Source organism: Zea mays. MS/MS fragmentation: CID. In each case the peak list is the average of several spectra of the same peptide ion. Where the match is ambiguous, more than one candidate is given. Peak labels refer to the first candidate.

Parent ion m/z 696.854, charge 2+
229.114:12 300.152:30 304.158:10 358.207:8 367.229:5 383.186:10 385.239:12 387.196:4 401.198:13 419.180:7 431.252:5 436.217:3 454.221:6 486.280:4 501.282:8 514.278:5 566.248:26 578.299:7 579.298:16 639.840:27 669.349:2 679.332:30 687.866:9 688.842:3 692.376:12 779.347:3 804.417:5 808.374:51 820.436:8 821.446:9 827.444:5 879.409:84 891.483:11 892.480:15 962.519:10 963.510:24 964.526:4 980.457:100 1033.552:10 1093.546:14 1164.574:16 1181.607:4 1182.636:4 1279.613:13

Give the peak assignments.
y2 304.158 | y3 419.180 | y4 566.248 | y5 679.332 | y6 808.374 | y7 879.409 | y8 980.457 | y9 1093.546 | y10 1164.574 | y11 1279.613 | b2 229.114 | b3 300.152 | b5 514.278 | b8 827.444 | a5 486.280 | int DALT 401.198

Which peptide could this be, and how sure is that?
IDALTAELFDER [99%]

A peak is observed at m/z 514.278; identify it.
What appears at m/z 514.278 is b5, namely the first 5 residues (IDALT), charge 1+.